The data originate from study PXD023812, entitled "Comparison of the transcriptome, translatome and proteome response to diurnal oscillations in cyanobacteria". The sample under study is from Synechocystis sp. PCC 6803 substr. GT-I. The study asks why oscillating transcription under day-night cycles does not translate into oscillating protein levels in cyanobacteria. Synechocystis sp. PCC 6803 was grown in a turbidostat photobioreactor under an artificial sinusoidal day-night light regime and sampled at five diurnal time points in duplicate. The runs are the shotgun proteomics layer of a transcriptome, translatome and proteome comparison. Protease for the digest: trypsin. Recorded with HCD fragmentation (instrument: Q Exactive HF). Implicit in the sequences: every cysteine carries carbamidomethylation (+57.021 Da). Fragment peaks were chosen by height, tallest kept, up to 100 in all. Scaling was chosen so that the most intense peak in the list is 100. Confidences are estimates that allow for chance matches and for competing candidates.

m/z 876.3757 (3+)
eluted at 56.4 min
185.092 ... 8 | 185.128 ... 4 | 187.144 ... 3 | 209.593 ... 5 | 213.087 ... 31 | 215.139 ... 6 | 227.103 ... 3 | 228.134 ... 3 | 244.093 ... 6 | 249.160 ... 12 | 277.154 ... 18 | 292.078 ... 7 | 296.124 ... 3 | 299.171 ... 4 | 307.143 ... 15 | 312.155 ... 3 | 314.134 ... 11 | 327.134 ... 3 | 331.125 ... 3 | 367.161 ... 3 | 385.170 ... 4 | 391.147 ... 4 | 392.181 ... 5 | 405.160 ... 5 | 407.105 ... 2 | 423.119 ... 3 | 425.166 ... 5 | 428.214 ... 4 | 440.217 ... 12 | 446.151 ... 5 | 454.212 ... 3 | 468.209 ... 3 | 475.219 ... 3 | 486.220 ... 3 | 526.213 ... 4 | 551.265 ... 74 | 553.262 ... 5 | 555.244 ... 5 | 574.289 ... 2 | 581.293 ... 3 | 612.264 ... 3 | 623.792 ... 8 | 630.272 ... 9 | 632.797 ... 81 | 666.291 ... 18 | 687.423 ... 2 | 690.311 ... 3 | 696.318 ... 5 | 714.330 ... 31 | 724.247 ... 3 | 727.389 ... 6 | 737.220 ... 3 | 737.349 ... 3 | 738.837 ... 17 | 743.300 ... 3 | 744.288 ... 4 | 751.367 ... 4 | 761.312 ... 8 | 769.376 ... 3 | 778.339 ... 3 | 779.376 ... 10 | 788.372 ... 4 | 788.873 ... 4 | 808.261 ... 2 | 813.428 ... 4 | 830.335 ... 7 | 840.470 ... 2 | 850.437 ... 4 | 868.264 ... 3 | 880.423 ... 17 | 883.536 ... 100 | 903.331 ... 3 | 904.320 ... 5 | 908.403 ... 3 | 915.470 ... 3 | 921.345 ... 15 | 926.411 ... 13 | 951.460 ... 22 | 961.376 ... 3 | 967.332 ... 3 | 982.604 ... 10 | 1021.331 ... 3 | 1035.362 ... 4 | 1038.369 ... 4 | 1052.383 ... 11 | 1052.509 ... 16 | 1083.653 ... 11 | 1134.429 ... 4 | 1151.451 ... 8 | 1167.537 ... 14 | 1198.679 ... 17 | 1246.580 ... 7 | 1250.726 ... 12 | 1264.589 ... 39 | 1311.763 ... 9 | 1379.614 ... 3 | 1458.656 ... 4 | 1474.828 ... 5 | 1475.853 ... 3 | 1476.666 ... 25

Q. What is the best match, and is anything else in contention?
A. AINESDMCMVPDPN(deam)TATIDPFCK (0.99)

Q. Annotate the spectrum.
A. y2 at 307.143, y3 at 454.212, y4 at 551.265, y5 at 666.291, y6 at 779.376, y7 at 880.423, y8 at 951.460, y9 at 1052.509, y10 at 1167.537, y11 at 1264.589, y11^2 at 632.797, y12 at 1379.614, y12^2 at 690.311, y13 at 1476.666, y13^2 at 738.837, y14^2 at 788.372, b2 at 185.128, b3 at 299.171, b4 at 428.214, b6 at 630.272, b7 at 761.312, b8 at 921.345, b9 at 1052.383, b10 at 1151.451, y11-18 at 1246.580, y11-18^2 at 623.792, y13-18 at 1458.656, b6-18 at 612.264, b7-18 at 743.300, b7-17 at 744.288, b8-18 at 903.331, b8-17 at 904.320, b9-17 at 1035.362, b10-17 at 1134.429, int(PD-28) at 185.092, int(TI-28) at 187.144, int(PD) at 213.087, int(TI) at 215.139, int(IN) at 228.134, int(NE) at 244.093, int(MC) at 292.078, int(PN(deam)T-18) at 296.124, int(VPD) at 312.155, int(PN(deam)T) at 314.134, int(NES) at 331.125, int(PN(deam)TA) at 385.170, int(CMV) at 391.147, int(PFC) at 405.160, int(DMC) at 407.105, int(MCM) at 423.119, int(PDPN(deam)) at 425.166, int(NESD) at 446.151, int(PN(deam)TAT) at 486.220, int(PDPN(deam)T) at 526.213, y14^2 13C at 788.873

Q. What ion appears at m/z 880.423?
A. The ion y7 gives the peak at m/z 880.423; it corresponds to the last 7 residues (TIDPFCK), charge 1+.

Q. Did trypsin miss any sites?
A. It has none.

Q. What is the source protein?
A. Glutamine synthetase (glnA, P77961), residues 62 to 84.